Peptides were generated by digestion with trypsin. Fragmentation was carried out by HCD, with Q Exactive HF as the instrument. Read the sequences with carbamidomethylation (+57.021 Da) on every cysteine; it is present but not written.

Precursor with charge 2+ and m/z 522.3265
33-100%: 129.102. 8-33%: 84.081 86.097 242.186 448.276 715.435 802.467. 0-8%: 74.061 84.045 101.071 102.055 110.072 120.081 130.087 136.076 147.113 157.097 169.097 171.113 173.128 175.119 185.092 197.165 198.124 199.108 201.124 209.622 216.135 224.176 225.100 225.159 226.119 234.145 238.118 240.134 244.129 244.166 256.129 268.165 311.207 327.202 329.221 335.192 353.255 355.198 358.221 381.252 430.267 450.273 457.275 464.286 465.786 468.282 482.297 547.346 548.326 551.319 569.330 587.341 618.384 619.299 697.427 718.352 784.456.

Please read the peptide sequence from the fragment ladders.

The precursor sits at m/z 522.3265 with charge 2+, so the neutral mass is 1042.638 Da.

With water plus a proton (19.018) as the starting point, the y ladder from the C-terminus reads:
y1 147.113: +128.095 = K
y2 234.145: +87.032 = S
y3 335.192: +101.047 = T
y4 448.276: +113.084 = L/I
y5 547.346: +99.070 = V
y6 618.384: +71.038 = A
y7 715.435: +97.051 = P
y8 802.467: +87.032 = S
Subtracting the last y ion from MH+: 241.18 = a gap (could be K + L/I, in either order)

From the N-terminus, the b series, with one proton (1.007) as its origin:
b2 242.186: +241.179 = a gap (could be K + L/I, in either order)
b3 329.221: +87.035 = S

Combined: [241.179 Da]SPAVLTSK. These steps give only the mass of each gap. L is written for L/I.

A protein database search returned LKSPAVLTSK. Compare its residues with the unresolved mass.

LK accounts for the 241.179 gap (calc. 241.179).
Total: 1042.639 Da calculated, 1042.638 Da from the precursor.

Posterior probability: 0.99
Matched peaks: 129.102 y1-H2O, 802.467 y8, 715.435 y7, 86.097 Imm-L/I, 84.081 Imm-K-NH3, 242.186 b2, 448.276 y4, 329.221 b3, 335.192 y3, 355.198 int SPAV, 147.113 y1, 268.165 int PAV, 784.456 y8-H2O, 547.346 y5, 234.145 y2, 256.129 int SPA, 358.221 y7++, 130.087 y1-NH3, 311.207 b3-H2O, 465.786 y9++, 216.135 y2-H2O, 618.384 y6, 171.113 int AV, 169.097 int PA, 569.330 int PAVLTS, 225.159 b2-NH3, 381.252 int PAVL, 697.427 y7-H2O, 482.297 int PAVLT, 74.061 Imm-T, 157.097 int SP-CO, 185.092 int SP, 430.267 y4-H2O, 238.118 int SPA-H2O, 224.176 b2-H2O, 457.275 y9-NH3++